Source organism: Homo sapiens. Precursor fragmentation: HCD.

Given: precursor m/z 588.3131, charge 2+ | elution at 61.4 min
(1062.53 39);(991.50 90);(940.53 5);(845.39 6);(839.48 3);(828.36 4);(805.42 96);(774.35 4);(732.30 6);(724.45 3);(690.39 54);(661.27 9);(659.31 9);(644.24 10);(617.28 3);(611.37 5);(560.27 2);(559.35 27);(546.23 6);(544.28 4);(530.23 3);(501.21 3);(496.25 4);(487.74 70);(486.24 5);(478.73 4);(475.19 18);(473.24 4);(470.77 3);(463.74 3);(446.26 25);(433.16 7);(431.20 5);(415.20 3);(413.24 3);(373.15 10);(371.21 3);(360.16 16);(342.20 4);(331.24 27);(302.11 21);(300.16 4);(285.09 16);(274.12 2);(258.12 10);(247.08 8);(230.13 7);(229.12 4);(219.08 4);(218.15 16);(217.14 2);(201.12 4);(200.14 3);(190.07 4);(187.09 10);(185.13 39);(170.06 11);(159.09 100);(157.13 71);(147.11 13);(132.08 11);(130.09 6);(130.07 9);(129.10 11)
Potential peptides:
1. LAWDMLDLAK 99%
Theoretical neutral mass: 1174.6056 Da
Backbone bonds with an ion: 9 of 9
Protein's organism: Homo sapiens
Order not shown by the fragments: none
Assigned peaks: 159.09 -> imm. W, 805.42 -> y7, 991.50 -> y8, 157.13 -> a2, 487.74 -> y8-NH3++, 690.39 -> y6, 185.13 -> b2, 1062.53 -> y9, 331.24 -> y3, 559.35 -> y5, 446.26 -> y4, 302.11 -> WD internal, 475.19 -> DMLD internal, 360.16 -> DML internal, 218.15 -> y2, 147.11 -> y1, 129.10 -> y1-H2O, 258.12 -> AW internal, 373.15 -> AWD internal, 247.08 -> DM internal, 230.13 -> AW-CO internal, 433.16 -> WDM internal, 845.39 -> b7, 130.09 -> y1-NH3, 486.24 -> b4, 496.25 -> y8++, 300.16 -> DLA internal, 219.08 -> DM-CO internal, 342.20 -> LDL internal, 229.12 -> LD internal, 473.24 -> MLDL internal, 201.12 -> y2-NH3, 617.28 -> b5, 413.24 -> LDLA internal, 371.21 -> b3, 200.14 -> y2-H2O, 274.12 -> WD-CO internal